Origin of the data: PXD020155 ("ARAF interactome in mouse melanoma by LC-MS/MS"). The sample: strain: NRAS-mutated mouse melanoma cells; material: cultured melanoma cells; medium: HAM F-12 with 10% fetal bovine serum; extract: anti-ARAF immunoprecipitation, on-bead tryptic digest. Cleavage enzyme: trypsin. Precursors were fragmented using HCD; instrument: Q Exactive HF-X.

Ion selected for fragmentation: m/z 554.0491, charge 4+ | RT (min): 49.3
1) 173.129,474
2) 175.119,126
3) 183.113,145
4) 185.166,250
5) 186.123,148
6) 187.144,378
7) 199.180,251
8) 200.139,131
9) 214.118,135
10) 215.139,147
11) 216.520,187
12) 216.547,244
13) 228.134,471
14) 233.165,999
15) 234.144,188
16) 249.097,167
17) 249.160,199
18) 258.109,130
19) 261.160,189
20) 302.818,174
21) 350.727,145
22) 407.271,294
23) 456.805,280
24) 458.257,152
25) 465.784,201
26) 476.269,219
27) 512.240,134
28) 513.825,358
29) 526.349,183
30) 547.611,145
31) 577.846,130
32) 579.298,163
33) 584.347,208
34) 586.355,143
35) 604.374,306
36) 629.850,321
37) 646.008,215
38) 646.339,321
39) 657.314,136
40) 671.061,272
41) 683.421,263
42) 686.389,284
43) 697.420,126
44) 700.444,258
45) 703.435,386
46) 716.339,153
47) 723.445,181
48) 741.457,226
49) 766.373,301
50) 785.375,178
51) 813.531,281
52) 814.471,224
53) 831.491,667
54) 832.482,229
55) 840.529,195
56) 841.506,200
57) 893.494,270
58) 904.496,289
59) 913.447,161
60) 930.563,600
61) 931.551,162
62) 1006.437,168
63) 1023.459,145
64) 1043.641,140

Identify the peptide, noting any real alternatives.
FLQHMQQEQIVQVKELSK
Confidence: almost certain
Could also be: none close

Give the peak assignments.
y2 234.144; y4 476.269; y5 604.374; y6 703.435; y7 831.491; y8 930.563; y8(2+) 465.784; y9 1043.641; y10(2+) 586.355; b2 261.160; b5 657.314; b6 785.375; b7 913.447; y4-H2O 458.257; y7-NH3 814.471; y10-NH3(2+) 577.846; a2 233.165

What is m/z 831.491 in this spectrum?
Identity of m/z 831.491: y7 - the last 7 residues (QVKELSK), charge 1+.